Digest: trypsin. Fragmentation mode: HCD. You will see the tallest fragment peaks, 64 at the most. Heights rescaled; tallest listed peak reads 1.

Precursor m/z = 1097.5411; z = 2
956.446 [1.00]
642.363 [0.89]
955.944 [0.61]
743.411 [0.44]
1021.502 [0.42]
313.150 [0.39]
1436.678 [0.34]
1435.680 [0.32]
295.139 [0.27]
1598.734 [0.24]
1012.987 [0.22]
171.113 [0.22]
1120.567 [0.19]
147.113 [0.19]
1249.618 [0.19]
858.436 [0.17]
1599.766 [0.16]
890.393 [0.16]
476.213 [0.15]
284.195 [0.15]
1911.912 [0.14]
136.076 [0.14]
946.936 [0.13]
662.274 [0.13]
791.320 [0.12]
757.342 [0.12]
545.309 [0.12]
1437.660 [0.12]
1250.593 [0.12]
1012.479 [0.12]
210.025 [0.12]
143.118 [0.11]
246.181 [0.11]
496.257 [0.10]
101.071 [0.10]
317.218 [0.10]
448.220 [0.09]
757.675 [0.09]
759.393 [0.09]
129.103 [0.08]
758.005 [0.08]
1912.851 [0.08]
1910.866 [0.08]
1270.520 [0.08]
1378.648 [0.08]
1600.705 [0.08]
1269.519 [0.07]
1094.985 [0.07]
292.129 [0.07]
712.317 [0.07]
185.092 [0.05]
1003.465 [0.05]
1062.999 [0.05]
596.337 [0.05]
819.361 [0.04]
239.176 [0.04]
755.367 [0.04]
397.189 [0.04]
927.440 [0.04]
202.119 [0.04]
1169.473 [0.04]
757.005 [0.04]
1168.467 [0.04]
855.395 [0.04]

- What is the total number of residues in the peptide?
  20 residues.

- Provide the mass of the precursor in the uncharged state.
  It comes to 2193.068 Da, via (m/z − 1.00728) × 2.

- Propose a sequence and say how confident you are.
  1) GLLPSQYGQ[+0.9840]EVYDTPPMAVK (confidence 99%)

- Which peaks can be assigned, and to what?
  101.071	imm. Q
129.103	y1-H2O
136.076	imm. Y
143.118	a2
147.113	y1
171.113	b2
185.092	int(PS)
246.181	y2
284.195	b3
292.129	int(QY)
295.139	int(PSQ-H2O)
313.150	int(PSQ)
317.218	y3
397.189	int(PPMA)
476.213	int(PSQY)
496.257	int(PPMAV)
545.309	y5
596.337	b6
642.363	y6
662.274	int(PSQYGQ[+0.9840])
743.411	y7
759.393	b7
855.395	y15-NH3^2
858.436	y8
946.936	y17-H2O^2
955.944	y17^2
956.446	y17^2 isotope
1012.479	y18^2
1012.987	y18^2 isotope
1021.502	y9
1120.567	y10
1249.618	y11
1378.648	y12
1435.680	y13
1436.678	y13 isotope
1598.734	y14
1910.866	y17